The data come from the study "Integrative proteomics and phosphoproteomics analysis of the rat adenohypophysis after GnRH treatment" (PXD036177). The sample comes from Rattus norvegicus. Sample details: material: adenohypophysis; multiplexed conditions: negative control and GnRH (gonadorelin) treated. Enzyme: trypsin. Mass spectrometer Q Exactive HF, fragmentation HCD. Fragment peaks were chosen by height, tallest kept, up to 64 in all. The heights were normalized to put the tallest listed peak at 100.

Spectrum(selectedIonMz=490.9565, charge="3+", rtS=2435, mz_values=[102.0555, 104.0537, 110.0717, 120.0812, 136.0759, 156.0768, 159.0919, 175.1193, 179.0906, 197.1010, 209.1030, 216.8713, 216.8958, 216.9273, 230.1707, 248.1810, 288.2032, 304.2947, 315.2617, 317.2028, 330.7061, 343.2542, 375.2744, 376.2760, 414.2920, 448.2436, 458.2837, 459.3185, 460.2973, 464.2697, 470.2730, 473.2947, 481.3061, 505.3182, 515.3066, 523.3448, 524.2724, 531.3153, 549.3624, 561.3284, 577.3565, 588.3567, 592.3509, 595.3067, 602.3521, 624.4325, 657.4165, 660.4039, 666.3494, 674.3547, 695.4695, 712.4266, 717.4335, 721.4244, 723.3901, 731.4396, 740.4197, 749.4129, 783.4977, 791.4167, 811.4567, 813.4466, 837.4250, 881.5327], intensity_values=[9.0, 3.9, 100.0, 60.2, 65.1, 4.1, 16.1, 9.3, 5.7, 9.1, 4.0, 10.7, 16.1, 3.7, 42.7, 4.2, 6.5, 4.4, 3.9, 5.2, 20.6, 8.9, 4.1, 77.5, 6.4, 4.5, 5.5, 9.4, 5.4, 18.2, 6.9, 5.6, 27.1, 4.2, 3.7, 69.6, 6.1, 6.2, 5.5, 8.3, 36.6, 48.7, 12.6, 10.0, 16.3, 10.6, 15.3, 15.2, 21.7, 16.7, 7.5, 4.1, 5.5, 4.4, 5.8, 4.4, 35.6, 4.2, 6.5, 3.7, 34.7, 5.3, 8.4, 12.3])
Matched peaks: 376.2760: y1 +K[TMT6plex], 523.3448: y2 +F, 660.4039: y3 +H, 330.7061: y3^2, 731.4396: y4 +A, 317.2028: b1 +[TMT6plex]-S, 464.2697: b2 +F, 577.3565: b3 +L, 740.4197: b4 +Y, 811.4567: b5 +A, 549.3624: a3, 712.4266: a4, 209.1030: internal-AH, 110.0717: imm. H, 120.0812: imm. F, 136.0759: imm. Y, 230.1707: tag ion
Putative IDs:
1) [TMT6plex]-SFLYAHFK[TMT6plex] | 0.99
Chemical formula: C67[13C]8H109N13[15N]2O15
Precursor mass error: +2.7 ppm
Cleavages seen: 7 of 7
Protein: Leukotriene A-4 hydrolase (Lta4h, P30349)
Protein positions: 427-434
Taxon: Rattus norvegicus